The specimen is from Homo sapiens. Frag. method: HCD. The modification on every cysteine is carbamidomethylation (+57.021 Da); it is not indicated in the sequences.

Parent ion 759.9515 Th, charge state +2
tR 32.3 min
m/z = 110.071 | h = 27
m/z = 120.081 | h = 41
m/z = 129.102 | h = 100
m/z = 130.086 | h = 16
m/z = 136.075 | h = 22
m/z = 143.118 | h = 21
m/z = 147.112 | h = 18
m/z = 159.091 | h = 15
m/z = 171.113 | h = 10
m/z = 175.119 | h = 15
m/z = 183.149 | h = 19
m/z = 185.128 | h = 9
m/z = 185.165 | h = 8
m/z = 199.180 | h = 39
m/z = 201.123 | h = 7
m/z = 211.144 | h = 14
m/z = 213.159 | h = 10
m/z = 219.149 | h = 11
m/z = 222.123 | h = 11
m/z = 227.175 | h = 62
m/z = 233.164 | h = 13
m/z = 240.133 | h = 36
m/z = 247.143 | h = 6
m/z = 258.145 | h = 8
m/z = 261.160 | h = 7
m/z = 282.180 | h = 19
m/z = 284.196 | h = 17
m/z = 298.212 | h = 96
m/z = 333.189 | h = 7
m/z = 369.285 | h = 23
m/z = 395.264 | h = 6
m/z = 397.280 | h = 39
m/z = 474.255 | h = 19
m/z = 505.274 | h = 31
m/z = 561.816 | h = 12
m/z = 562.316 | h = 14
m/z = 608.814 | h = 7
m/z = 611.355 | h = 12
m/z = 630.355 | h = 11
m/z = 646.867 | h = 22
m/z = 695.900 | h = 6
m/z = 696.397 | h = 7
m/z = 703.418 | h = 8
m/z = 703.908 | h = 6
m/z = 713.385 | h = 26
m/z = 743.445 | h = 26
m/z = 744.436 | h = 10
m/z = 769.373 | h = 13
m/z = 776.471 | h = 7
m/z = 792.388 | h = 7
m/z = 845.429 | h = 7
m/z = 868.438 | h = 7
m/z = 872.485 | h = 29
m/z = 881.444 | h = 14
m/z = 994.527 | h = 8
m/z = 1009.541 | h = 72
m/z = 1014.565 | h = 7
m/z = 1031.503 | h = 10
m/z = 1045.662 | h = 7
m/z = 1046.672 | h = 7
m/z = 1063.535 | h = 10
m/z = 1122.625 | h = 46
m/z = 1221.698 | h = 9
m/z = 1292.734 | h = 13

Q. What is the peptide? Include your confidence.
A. {"LLAVIHELRPTEK": 0.99}

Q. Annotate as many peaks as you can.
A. 129.102 (y1-H2O), 298.212 (b3), 1009.541 (y8), 227.175 (b2), 1122.625 (y9), 199.180 (a2), 397.280 (b4), 505.274 (y8++), 872.485 (y7), 110.071 (imm(H)), 743.445 (y6), 369.285 (a4), 646.867 (y11++), 143.118 (internal AV-CO), 474.255 (y4), 147.112 (y1), 284.196 (internal LAV), 130.086 (y1-NH3), 562.316 (y9++ iso1), 1292.734 (y11), 611.355 (y10++), 561.816 (y9++), 630.355 (y5), 213.159 (internal VI), 171.113 (internal AV), 185.128 (internal LA), 1221.698 (y10), 703.418 (y12++), 258.145 (y2-H2O), 185.165 (internal VI-CO), 776.471 (b7), 1046.672 (b9 iso1), 1045.662 (b9)

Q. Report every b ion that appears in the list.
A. b2, b3, b4, b7 and b9.

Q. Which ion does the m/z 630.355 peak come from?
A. You are looking at y5 at m/z 630.355, which corresponds to the last 5 residues (RPTEK), charge 1+.

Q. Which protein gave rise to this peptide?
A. DNA repair and recombination protein RAD54B (RAD54B, Q9Y620), residues 650 to 662.

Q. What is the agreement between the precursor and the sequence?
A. Calc. m/z 759.9538, error -3.0 ppm.